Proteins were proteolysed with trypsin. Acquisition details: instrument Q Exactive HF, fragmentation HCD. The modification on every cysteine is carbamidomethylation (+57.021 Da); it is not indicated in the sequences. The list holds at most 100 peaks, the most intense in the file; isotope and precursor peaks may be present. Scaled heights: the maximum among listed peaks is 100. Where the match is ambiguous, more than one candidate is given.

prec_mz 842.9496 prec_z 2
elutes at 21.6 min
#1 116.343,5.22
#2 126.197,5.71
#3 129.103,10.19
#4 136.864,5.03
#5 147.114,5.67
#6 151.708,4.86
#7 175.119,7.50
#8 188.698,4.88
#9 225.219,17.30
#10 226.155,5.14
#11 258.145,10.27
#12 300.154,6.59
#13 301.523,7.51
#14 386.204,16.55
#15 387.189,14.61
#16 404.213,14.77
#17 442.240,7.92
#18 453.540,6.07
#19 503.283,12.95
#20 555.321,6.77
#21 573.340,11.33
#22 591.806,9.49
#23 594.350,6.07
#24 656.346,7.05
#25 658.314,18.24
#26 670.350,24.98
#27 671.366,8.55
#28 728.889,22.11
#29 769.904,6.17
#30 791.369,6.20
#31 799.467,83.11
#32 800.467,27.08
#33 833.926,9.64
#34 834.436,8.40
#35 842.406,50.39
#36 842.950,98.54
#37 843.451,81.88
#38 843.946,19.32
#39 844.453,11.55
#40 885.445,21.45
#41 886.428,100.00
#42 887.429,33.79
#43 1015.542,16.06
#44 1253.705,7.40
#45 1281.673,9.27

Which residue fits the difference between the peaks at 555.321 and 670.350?
The distance between the peaks is 115.029, which fits the residue mass of asparagine (N) with deamidation, 115.027.

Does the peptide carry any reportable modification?
Yes, the peptide carries deamidation on N6.

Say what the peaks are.
* 147.114 = y1+ +K
* 404.213 = y3+ +QE
* 503.283 = y4+ +V
* 799.467 = y7+ +PKA
* 1015.542 = y9+ +TD
* 728.889 = y13++
* 300.154 = b3+ +IDA
* 555.321 = b5+ +VR
* 670.350 = b6+ +N[Deamidated]
* 386.204 = b7++ +T
* 886.428 = b8+ +D
* 591.806 = b11++ +PKA
* 1281.673 = b12+ +V
* 129.103 = y1-H2O+
* 258.145 = y2-H2O+
* 387.189 = y3-NH3+
* 842.950 = precursor++
* 226.155 = internal PK
* 442.240 = internal DAVR
* 800.467 = y7+ 13C
* 843.451 = precursor++ 13C
* 843.946 = precursor++ 13C2
* 844.453 = precursor++ 13C3
* 887.429 = b8+ 13C

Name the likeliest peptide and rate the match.
IDAVRN[Deamidated]TDPKAVQEK
Confidence in the match: very high

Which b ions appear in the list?
b3, b5, b6, b7, b8, b11 and b12.

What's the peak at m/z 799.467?
Peak at m/z 799.467, assigned y7+: the last 7 residues (PKAVQEK), charge 1+.